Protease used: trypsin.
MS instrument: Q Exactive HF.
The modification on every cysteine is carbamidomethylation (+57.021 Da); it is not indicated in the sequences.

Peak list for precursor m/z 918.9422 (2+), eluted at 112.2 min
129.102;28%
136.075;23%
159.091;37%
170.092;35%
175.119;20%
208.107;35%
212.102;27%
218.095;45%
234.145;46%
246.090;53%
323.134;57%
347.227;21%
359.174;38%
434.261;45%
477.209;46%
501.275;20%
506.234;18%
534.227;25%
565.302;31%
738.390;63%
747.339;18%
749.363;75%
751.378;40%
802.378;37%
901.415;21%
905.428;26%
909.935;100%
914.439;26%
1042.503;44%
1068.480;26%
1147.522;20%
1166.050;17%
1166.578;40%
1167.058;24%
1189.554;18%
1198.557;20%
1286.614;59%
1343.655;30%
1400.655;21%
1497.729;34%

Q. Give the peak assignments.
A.
| m/z | ion |
|---|---|
| 234.145 | y2 |
| 347.227 | y3 |
| 434.261 | y4 |
| 565.302 | y5 |
| 751.378 | y6 |
| 914.439 | y7 |
| 1042.503 | y9 |
| 1189.554 | y10 |
| 1286.614 | y11 |
| 1343.655 | y12 |
| 1400.655 | y13 |
| 1497.729 | y14 |
| 749.363 | y14 2+ |
| 129.102 | y1-H2O |
| 208.107 | b2-H2O |
| 323.134 | b3-NH3 |
| 477.209 | b5-NH3 |
| 534.227 | b6-NH3 |
| 905.428 | b10-H2O |
| 1068.480 | b11-H2O |
| 909.935 | precursor-H2O 2+ |
| 212.102 | int PN |
| 136.075 | Imm-Y |
| 159.091 | Imm-W |

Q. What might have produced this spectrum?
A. QPNPGGPFGAYWMSLSK, very strong, 99%

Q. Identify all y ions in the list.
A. y2, y3, y4, y5, y6, y7, y9, y10, y11, y12, y13 and y14.

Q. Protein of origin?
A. Murein transglycosylase (BATR1942_04790, A0ABM5LVQ9), residues 105 to 121.

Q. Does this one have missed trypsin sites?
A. No site was missed.

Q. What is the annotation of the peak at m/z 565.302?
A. m/z 565.302 represents y5, namely the last 5 residues (MSLSK), charge 1+.